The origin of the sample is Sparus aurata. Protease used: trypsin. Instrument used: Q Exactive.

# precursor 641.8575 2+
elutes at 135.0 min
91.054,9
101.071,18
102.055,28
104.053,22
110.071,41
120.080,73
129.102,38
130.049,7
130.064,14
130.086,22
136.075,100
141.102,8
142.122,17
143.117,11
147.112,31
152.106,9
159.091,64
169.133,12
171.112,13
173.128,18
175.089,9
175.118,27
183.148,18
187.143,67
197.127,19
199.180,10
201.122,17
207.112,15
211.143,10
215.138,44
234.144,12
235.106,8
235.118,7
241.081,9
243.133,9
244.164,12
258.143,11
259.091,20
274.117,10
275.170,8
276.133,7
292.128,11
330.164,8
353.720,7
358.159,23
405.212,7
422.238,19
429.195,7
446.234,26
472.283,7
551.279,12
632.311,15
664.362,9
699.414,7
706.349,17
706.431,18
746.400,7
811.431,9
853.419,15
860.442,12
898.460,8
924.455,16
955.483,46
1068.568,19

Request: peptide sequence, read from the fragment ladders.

Since the precursor at m/z 641.8575 has charge 2+, its neutral mass is 1281.700 Da.

Start at 19.018 (water plus a proton) and follow the y series from the C-terminus:
y1 147.112: +128.094 = K
y2 275.170: +128.058 = Q
y3 422.238: +147.068 = F
y4 551.279: +129.041 = E
y5 664.362: +113.083 = L/I
y6 811.431: +147.069 = F
y7 898.460: +87.029 = S
y8 955.483: +57.023 = G
y9 1068.568: +113.085 = L/I
From the last y ion to the intact peptide (MH+): 214.14 = a gap that fits L/I + T (order open)

The steps fix [gap 214.14]LGSFLEFQK, where a mass stands for residues that they leave open. Read L as L or I.

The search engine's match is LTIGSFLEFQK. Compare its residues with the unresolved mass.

LT accounts for the 214.14 gap (calc. 214.132).
Total: 1281.697 Da calculated, 1281.700 Da from the precursor.

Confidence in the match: secure, 99%
Assignments: 101.071 is Imm-Q, 102.055 is Imm-E, 120.080 is Imm-F, 129.102 is y1-H2O+, 130.086 is y1-NH3+, 147.112 is y1+, 187.143 is a2+, 197.127 is b2-H2O+, 215.138 is b2+, 258.143 is y2-NH3+, 274.117 is int. GSF-H2O, 275.170 is y2+, 292.128 is int. GSF, 405.212 is y3-NH3+, 422.238 is y3+, 551.279 is y4+, 664.362 is y5+, 811.431 is y6+, 898.460 is y7+, 955.483 is y8+, 1068.568 is y9+